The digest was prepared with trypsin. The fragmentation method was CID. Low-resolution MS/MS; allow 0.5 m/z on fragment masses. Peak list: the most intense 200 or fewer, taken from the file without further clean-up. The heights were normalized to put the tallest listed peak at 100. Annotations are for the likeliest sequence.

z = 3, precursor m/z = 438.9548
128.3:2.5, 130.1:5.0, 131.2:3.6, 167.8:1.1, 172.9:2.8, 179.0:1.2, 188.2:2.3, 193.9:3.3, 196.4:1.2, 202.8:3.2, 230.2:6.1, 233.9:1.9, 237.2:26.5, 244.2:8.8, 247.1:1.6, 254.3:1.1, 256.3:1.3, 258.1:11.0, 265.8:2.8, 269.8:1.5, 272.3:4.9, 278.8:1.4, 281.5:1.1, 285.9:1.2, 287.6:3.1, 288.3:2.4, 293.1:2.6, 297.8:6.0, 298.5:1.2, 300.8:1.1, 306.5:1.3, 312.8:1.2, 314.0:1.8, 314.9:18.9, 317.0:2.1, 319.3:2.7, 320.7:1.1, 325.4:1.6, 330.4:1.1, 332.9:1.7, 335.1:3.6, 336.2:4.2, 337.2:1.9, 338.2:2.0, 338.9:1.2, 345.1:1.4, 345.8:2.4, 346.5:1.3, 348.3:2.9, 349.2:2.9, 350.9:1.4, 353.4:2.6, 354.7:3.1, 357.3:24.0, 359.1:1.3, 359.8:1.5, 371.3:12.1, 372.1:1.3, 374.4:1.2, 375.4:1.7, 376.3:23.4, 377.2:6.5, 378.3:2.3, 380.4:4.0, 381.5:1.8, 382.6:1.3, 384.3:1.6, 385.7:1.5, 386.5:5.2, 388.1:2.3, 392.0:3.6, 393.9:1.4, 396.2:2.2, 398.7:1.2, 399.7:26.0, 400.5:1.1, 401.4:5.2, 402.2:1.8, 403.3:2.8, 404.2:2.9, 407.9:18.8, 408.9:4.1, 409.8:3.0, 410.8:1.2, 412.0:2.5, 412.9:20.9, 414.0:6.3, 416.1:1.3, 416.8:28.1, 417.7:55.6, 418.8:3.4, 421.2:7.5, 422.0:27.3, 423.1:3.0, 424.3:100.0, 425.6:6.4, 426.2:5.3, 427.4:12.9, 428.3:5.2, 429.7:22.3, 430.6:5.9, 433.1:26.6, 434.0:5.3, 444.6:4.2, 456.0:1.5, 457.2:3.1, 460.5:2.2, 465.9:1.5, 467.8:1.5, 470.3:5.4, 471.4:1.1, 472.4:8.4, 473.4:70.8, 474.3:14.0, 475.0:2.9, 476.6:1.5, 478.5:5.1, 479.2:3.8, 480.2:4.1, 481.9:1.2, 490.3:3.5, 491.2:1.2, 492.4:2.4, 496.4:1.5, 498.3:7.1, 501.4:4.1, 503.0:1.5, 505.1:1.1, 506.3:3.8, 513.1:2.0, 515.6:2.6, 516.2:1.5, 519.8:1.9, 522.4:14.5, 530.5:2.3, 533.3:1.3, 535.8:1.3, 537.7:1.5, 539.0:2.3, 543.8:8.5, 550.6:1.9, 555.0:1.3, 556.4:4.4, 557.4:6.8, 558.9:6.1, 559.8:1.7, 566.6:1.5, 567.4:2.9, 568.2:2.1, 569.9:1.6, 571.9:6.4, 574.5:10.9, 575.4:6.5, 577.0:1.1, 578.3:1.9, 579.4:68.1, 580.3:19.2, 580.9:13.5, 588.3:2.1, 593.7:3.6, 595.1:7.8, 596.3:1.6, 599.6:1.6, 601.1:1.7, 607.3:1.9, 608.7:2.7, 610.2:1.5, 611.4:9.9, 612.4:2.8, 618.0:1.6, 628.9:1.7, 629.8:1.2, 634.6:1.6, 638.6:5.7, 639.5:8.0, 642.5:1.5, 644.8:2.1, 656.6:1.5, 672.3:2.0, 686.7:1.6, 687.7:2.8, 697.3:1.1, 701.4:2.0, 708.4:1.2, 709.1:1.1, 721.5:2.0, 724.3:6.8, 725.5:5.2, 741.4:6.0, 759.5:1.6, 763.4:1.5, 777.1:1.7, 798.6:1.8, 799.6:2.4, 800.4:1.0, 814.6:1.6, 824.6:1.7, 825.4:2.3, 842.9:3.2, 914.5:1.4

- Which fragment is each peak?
  237.2 y2 2+, 314.9 b3 2+, 371.3 b4 2+, 376.3 y1, 377.2 y1 iso1, 412.9 b5-H2O 2+, 422.0 b5 2+, 433.1 precursor-H2O 3+, 473.4 y2, 474.3 y2 iso1, 574.5 y3, 611.4 b3-NH3, 612.4 b3-NH3 iso1

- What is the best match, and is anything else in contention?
  (tmt)-RELITPK(tmt), firm